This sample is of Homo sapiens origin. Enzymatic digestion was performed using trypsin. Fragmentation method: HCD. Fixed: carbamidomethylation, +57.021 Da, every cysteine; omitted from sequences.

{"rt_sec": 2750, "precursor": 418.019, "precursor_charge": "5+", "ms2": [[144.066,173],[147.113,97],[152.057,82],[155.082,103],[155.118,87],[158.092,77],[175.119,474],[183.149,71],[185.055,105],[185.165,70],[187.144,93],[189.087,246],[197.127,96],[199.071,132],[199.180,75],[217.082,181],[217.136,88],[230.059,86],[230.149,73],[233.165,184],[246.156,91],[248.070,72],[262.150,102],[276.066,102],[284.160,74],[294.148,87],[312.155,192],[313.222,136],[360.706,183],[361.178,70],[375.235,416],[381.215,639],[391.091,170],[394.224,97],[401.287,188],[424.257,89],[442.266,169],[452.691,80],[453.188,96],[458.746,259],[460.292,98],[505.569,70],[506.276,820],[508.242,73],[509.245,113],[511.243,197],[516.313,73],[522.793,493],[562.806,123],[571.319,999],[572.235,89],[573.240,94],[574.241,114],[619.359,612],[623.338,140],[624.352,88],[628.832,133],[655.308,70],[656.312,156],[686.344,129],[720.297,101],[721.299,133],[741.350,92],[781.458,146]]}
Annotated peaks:
| m/z | ion |
|---|---|
| 175.119 | y1 +R |
| 401.287 | y3 +IL |
| 516.313 | y4 +D |
| 394.224 | y6^2 +RD |
| 458.746 | y7^2 +E |
| 522.793 | y8^2 +K |
| 571.319 | y9^2 +P |
| 381.215 | y9^3 |
| 628.832 | y10^2 +D |
| 686.344 | y11^2 +D |
| 511.243 | y12^3 +C |
| 313.222 | b3 +KIA |
| 442.266 | b4 +E |
| 158.092 | y1-17 |
| 562.806 | y9-17^2 |
| 424.257 | b4-18 |
| 391.091 | internal-CDD |
| 741.350 | internal-PKERDD |
Ranked matches:
  KIAELCDDPKERDDILR [99%]
Modified residues: only the fixed ones
Formula: C87H148N26O31S
Intensity explained: 41%
Backbone bonds with an ion: 12 of 16
Taxon: Homo sapiens
Observed mass: 2085.059 Da
Order not shown by the fragments: K1-A3, R12-D13